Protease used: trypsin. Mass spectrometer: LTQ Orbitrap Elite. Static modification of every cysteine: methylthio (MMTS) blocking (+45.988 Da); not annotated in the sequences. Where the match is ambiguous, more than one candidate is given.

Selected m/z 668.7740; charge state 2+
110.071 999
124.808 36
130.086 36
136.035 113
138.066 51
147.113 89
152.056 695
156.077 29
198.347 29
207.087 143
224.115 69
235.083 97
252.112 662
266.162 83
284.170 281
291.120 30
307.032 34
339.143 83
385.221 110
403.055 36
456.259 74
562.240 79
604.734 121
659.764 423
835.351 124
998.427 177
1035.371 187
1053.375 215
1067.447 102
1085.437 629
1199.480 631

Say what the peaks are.
- 147.11: y1 +K
- 284.17: y2 +H
- 385.22: y3 +T
- 456.26: y4 +A
- 835.35: y7 +TCE
- 998.43: y8 +Y
- 1085.44: y9 +S
- 1199.48: y10 +N
- 252.11: b2 +HN
- 339.14: b3 +S
- 1053.38: b9
- 130.09: y1-NH3
- 266.16: y2-H2O
- 1067.45: y9-H2O
- 235.08: b2-NH3
- 1035.37: b9-H2O
- 224.12: a2
- 659.76: prec-H2O 2+
- 110.07: H immonium

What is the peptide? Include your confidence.
HNSYTCEATHK (confidence 0.99)

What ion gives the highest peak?
The signal at m/z 110.071 corresponds to H immonium, namely the immonium ion of histidine.